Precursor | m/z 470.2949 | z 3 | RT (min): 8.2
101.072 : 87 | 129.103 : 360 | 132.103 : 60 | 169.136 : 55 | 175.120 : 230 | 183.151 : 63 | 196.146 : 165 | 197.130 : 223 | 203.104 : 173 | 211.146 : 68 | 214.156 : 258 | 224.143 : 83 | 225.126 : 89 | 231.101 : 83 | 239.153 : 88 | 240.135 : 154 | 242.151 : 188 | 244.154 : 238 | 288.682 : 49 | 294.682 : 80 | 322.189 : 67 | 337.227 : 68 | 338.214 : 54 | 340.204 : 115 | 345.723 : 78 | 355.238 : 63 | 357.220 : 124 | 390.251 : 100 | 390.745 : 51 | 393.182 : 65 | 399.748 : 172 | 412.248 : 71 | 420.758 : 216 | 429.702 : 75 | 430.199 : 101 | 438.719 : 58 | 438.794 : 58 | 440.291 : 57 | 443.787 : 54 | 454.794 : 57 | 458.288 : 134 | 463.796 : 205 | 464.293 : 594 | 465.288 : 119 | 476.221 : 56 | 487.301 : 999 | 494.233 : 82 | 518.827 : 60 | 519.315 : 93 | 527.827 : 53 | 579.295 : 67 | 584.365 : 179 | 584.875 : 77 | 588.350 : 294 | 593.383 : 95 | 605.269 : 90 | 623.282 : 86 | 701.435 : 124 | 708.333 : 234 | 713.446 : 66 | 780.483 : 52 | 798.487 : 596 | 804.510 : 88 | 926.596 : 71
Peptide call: QILQKPLTPSKR - 99%
Monoisotopic mass: 1407.8562 Da
Share of listed intensity explained: 63%
Cleavages seen: 9 of 11
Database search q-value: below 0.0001
Protein match: DNA topoisomerase 3 (topB, A0A8S0VX17)
Location: 341-352
Precursor neutral mass: 1407.863 Da
Residues the ladder does not order: Q1-I2, S10-K11
Assigned peaks:
mz,ion
175.120,y1
390.251,y3
487.301,y4
244.154,y4²⁺
588.350,y5
294.682,y5²⁺
701.435,y6
798.487,y7
399.748,y7²⁺
926.596,y8
463.796,y8²⁺
527.827,y9²⁺
584.365,y10²⁺
242.151,b2
355.238,b3
780.483,y7-H2O
390.745,y7-H2O²⁺
454.794,y8-H2O²⁺
518.827,y9-H2O²⁺
519.315,y9-NH3²⁺
224.143,b2-H2O
225.126,b2-NH3
337.227,b3-H2O
338.214,b3-NH3
465.288,b4-H2O
593.383,b5-H2O
345.723,b6-H2O²⁺
804.510,b7-NH3
101.072,a1
214.156,a2
464.293,parent-H2O³⁺
183.151,internal-PL-CO
211.146,internal-PL
440.291,internal-KPLT

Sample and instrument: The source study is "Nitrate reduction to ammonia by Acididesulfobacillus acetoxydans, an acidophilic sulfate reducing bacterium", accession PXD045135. Species of origin: Acididesulfobacillus acetoxydans. Recorded for this sample: strain: DSM 29876; material: cells; medium: anoxic basal medium with glycerol and yeast extract; time: mid-exponential phase; treatment: sulfate as electron acceptor (20 mM sulfate). Peptides were produced with trypsin as the protease. The peptide ions were fragmented by HCD; the mass spectrometer was Orbitrap Exploris 480.